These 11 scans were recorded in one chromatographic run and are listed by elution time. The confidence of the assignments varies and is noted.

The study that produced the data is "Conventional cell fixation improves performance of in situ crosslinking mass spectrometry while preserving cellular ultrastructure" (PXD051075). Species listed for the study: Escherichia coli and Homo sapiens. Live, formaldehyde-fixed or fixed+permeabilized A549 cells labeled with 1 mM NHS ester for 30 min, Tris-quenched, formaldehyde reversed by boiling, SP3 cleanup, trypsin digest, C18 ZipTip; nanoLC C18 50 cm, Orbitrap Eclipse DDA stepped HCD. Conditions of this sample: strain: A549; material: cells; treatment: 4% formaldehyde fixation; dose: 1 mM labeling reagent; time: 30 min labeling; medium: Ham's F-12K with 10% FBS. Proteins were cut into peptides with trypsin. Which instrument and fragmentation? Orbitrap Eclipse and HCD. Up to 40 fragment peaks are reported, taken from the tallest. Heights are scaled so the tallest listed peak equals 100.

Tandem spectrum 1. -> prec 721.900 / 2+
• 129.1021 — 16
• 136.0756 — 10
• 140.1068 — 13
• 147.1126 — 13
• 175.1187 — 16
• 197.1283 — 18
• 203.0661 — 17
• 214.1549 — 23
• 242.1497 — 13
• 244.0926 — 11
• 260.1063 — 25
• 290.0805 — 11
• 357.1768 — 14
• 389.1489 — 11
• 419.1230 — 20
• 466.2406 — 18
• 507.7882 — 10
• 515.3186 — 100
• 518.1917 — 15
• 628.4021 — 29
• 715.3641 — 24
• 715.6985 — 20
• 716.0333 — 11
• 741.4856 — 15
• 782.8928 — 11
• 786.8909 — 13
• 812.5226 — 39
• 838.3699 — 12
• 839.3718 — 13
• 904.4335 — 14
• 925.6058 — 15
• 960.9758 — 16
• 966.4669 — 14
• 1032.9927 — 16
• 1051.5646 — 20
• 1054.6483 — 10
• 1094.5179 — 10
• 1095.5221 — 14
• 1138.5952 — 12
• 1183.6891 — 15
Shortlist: {"VC[Carbamidomethyl]EEIAIIPSK[Propionyl]K": "90%"}
Share of listed intensity explained: 45%; Protein: Small ribosomal subunit protein eS17 (RPS17, P08708); Protein positions: 34-45; Observed mass: 1441.785 Da; Residues whose order the peaks leave open: V1-C2, P9-K11
Ions assigned: 129.10 y1-H2O, 147.11 y1, 260.11 b2, 389.15 b3, 419.12 internal C[Carbamidomethyl]EE, 515.32 y4, 518.19 b4, 628.40 y5, 741.49 y6, 812.52 y7, 925.61 y8, 1054.65 y9, 1183.69 y10

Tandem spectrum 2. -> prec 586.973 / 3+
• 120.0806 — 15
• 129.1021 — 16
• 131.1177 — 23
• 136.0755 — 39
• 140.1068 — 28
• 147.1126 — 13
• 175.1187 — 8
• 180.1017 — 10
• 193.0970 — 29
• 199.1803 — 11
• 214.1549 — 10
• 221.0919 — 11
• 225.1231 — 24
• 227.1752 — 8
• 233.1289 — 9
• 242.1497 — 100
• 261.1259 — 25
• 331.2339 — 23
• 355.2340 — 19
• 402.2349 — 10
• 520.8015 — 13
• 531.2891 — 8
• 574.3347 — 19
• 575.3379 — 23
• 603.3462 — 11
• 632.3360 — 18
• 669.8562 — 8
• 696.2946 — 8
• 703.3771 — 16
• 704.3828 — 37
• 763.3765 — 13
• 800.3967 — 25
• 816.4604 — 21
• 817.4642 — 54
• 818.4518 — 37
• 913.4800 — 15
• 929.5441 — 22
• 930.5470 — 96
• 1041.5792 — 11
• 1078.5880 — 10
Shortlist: {"GYISPYFINTSK[Propionyl]GQK": "65%"}
Observed mass: 1757.897 Da
Ions assigned: 120.08 immonium F, 129.10 y1-H2O, 136.08 immonium Y, 147.11 y1, 193.10 a2, 221.09 b2, 531.29 y9-NH3++, 603.35 y5, 669.86 y11++, 1078.59 y9

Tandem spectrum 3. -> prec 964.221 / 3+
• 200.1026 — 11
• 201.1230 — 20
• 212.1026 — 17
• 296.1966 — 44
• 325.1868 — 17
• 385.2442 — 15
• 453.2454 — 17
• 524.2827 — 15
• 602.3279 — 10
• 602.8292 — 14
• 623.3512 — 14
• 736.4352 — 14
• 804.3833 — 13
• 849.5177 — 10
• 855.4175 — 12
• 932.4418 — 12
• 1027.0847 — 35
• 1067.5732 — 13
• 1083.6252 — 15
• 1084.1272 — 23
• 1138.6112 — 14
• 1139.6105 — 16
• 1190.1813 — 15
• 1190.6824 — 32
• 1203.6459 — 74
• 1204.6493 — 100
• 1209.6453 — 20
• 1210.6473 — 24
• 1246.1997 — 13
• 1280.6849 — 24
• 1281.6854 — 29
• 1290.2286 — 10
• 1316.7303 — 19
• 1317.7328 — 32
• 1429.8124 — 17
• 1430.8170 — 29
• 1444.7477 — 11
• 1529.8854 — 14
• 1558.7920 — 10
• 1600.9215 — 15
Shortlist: {"VTIAQGGVLPNIQAVLLPK[Propionyl]K[Propionyl]TESHHK": "25%", "VTIAQGGVLPNIQAVLLPK[Propionyl]KTESHHK[Propionyl]": "5%", "VTIAQGGVLPNIQAVLLPKK[Propionyl]TESHHK[Propionyl]": "5%"}
Positional isomers that this scan does not fully resolve.
Observed mass: 2889.641 Da
Ions assigned for the leading candidate: 201.12 b2, 296.20 b3-H2O, 325.19 internal LPN, 385.24 b4, 453.25 internal PNIQ, 524.28 internal PNIQA, 602.33 y9++, 602.83 y9++ isotope, 623.35 internal PNIQAV, 1203.65 y9, 1204.65 y9 isotope, 1316.73 y10, 1429.81 y11

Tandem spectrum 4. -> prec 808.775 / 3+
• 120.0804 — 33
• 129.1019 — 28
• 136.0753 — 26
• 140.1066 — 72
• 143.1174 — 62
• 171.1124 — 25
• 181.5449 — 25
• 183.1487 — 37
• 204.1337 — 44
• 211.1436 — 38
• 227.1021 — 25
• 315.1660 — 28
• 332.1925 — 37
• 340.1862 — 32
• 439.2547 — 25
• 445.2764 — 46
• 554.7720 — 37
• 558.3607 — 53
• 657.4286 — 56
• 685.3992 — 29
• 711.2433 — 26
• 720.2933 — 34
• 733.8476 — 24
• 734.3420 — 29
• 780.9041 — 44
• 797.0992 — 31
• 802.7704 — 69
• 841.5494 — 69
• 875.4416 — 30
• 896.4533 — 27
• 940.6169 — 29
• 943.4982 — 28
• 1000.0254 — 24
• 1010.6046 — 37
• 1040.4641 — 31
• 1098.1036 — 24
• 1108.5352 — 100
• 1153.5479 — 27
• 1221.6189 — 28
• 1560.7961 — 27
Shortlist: {"QTLENERGELANEVK[Propionyl]VLLQGK": "40%"}
Observed mass: 2423.303 Da
Ions assigned: 129.10 y1-H2O, 204.13 y2, 315.17 y3-NH3, 332.19 y3, 445.28 y4, 558.36 y5, 657.43 y6, 733.85 b13-H2O++, 734.34 b13-NH3++, 802.77 prec-H2O+++, 841.55 y7, 875.44 b15-H2O++, 940.62 y8, 1040.46 b9-NH3, 1098.10 y19++, 1153.55 b10-NH3

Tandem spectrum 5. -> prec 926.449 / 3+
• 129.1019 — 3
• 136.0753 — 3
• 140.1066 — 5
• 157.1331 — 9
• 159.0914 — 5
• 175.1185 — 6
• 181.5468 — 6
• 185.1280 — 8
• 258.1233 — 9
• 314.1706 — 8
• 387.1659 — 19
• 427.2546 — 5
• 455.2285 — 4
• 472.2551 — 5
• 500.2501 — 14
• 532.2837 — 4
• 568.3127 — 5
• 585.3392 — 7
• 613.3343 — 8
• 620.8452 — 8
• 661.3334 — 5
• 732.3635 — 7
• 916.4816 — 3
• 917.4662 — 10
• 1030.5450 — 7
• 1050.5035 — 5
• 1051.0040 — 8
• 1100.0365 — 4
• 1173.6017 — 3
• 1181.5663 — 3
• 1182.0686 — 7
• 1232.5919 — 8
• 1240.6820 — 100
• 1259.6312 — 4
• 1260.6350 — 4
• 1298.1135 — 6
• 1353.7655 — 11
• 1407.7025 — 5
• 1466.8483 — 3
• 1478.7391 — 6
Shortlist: {"AIMTYVSSFYHAFSGAQK[Propionyl]AETAANR": "40%"}
Observed mass: 2776.325 Da
Ions assigned: 136.08 immonium Y, 157.13 a2, 175.12 y1, 185.13 b2, 532.28 y5, 732.36 y7, 916.48 y8, 1050.50 b19-NH3++, 1051.00 b19-NH3++ isotope, 1259.63 y12, 1260.64 y12 isotope

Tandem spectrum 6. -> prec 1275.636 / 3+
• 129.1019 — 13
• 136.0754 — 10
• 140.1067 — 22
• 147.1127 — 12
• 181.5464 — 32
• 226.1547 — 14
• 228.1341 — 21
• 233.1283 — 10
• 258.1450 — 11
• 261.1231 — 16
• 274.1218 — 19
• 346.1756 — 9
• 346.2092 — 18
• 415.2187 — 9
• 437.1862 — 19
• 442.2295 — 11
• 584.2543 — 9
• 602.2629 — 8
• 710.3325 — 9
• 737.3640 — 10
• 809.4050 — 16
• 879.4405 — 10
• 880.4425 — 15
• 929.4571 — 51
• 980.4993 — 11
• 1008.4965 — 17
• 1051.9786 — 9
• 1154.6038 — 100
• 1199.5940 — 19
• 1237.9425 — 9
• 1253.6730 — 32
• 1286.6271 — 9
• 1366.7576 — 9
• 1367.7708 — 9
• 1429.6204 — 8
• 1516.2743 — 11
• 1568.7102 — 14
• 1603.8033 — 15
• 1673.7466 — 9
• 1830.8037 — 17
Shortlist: {"INPYMSSPC[Carbamidomethyl]HIEMILTEK[Carbamidomethyl]EQIVPKPEEEVAQK": "35%"}
Observed mass: 3823.886 Da
Ions assigned: 129.10 y1-H2O, 136.08 immonium Y, 147.11 y1, 226.15 internal PK, 228.13 b2, 233.13 internal PY-CO, 258.15 y2-NH3, 261.12 internal PY, 346.21 y3, 584.25 internal PEEEV, 602.26 b5-NH3, 710.33 internal PKPEEE, 929.46 y8, 1154.60 y10, 1237.94 y31+++, 1253.67 y11, 1366.76 y12, 1367.77 y12 isotope, 1429.62 b12, 1603.80 y27++, 1673.75 b14

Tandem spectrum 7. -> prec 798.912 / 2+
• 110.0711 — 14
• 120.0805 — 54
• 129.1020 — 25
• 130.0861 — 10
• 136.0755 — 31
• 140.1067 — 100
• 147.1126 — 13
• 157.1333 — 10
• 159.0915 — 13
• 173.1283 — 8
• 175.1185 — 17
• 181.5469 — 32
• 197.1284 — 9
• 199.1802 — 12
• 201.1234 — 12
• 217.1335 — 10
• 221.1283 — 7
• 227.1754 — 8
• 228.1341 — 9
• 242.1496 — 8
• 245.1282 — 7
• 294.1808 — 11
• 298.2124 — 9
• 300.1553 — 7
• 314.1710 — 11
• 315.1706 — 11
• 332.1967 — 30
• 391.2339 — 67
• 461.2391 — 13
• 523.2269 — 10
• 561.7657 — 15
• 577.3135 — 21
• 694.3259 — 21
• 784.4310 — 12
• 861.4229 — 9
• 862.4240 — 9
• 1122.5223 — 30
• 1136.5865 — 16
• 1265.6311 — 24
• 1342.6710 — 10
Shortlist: {"FK[Propionyl]EANNFLWPFK": "90%"}
Share of listed intensity explained: 41%; Protein: Large ribosomal subunit protein uL30 (RPL7, P18124); Protein positions: 201-212; Observed mass: 1595.809 Da; Residues whose order the peaks leave open: F1-K2, A4-L8
Ions assigned: 120.08 immonium F, 129.10 y1-H2O, 130.09 y1-NH3, 147.11 y1, 159.09 immonium W, 294.18 y2, 315.17 b2-NH3, 332.20 b2, 391.23 y3, 461.24 b3, 577.31 y4, 1136.59 y9, 1265.63 y10

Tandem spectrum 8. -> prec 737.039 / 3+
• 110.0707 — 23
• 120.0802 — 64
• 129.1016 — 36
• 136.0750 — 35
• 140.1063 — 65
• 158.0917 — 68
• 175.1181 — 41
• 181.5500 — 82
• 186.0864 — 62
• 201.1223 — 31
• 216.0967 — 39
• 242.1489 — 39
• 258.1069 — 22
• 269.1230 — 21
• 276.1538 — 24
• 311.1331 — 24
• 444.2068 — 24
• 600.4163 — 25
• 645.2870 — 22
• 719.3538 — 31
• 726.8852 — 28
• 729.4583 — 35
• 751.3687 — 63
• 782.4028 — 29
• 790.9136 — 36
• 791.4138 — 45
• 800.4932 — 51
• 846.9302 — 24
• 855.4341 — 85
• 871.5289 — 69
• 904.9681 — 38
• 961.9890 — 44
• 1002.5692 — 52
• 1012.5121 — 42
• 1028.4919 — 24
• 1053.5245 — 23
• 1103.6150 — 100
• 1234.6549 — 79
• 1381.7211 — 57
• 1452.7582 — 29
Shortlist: {"NATNVEQAFMTMAAEIK[Propionyl]KR": "65%", "NATNVEQAFMTMAAEIKK[Propionyl]R": "25%"}
Positional isomers that this scan does not fully resolve.
Protein: Ras-related protein Rab-1B (RAB1B, Q9H0U4); Protein positions: 154-172; Observed mass: 2208.095 Da
Ions assigned for the leading candidate: 120.08 immonium F, 158.09 a2, 175.12 y1, 186.09 b2, 216.10 internal TN, 258.11 internal EQ, 269.12 b3-H2O, 444.21 internal TNVE, 600.42 y4, 726.89 y12++, 729.46 y5, 782.40 y13-NH3++, 790.91 y13++, 791.41 y13++ isotope, 800.49 y6, 855.43 y14++, 871.53 y7, 904.97 y15++, 961.99 y16++, 1002.57 y8, 1012.51 y17++, 1103.62 y9, 1234.65 y10, 1381.72 y11, 1452.76 y12

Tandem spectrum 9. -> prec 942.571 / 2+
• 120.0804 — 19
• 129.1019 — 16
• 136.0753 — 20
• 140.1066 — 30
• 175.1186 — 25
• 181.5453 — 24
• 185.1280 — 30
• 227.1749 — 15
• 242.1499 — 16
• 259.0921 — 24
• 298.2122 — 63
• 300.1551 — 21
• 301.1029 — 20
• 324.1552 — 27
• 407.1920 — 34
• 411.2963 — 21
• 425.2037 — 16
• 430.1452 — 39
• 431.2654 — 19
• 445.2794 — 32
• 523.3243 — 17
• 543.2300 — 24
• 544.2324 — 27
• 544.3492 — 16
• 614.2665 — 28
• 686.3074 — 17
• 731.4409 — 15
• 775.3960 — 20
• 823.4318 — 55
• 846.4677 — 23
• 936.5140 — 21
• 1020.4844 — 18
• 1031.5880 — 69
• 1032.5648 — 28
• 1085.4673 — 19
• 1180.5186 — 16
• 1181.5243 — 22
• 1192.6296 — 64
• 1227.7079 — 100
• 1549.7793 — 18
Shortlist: {"AIIIFVPVPQLK[Propionyl]SFQK": "20%", "AIIIFVPVPQLKSFQK[Propionyl]": "20%"}
Positional isomers that this scan does not fully resolve.
Observed mass: 1883.127 Da
Ions assigned for the leading candidate: 120.08 immonium F, 129.10 y1-H2O, 185.13 b2, 298.21 b3, 411.30 b4, 523.32 internal PQLK[Propionyl], 1031.59 y8, 1227.71 y10

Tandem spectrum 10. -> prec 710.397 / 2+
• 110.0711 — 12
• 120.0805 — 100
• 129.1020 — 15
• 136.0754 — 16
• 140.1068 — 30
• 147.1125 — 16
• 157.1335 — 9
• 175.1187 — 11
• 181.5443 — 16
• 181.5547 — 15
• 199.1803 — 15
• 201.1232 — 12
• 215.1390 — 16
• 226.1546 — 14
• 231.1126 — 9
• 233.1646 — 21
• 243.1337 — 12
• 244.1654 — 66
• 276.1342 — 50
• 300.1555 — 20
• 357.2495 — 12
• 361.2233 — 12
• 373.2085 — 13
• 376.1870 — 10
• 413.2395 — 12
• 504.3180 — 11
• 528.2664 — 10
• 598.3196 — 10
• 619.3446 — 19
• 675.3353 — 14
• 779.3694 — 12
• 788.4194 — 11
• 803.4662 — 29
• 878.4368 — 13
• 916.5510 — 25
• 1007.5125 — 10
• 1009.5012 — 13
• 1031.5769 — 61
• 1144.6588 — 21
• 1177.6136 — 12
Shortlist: {"AGFLDLK[Propionyl]DFLPK": "90%"}
Share of listed intensity explained: 61%; Protein: Talin-1 (TLN1, Q9Y490); Protein positions: 257-268; Observed mass: 1418.779 Da; Residues whose order the peaks leave open: A1-F3
Ions assigned: 120.08 immonium F, 129.10 y1-H2O, 147.11 y1, 226.15 y2-H2O, 244.17 y2, 276.13 b3, 300.16 internal K[Propionyl]D, 357.25 y3, 376.19 internal FLD, 413.24 internal DLK[Propionyl], 504.32 y4, 528.27 internal DLK[Propionyl]D, 619.34 y5, 803.47 y6, 916.55 y7, 1031.58 y8, 1144.66 y9

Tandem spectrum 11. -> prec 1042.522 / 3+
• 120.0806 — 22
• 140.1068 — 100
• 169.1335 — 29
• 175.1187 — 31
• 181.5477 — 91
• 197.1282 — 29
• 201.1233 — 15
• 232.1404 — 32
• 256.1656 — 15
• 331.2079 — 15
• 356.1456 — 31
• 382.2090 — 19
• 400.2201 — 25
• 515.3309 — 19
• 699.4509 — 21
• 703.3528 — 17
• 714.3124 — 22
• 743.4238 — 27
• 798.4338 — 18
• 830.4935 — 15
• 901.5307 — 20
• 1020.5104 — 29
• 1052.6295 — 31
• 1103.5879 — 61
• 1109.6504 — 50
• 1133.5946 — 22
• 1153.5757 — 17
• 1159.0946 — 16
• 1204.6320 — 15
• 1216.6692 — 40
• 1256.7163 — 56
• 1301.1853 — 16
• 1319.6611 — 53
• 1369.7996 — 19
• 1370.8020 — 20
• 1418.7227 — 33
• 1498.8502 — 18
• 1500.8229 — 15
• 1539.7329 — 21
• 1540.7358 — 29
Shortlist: {"DVDAAYMSK[Propionyl]VELEAKVDALNDEINFLR isolated at M+1": "25%", "DVDAAYMSKVELEAK[Propionyl]VDALNDEINFLR isolated at M+1": "15%"}
Positional isomers that this scan does not fully resolve.
Observed mass: 3124.544 Da (M+1 peak)
Ions assigned for the leading candidate: 120.08 immonium F, 175.12 y1, 1020.51 y8, 1133.59 y9, 1204.63 y10, 1319.66 y11, 1418.72 y12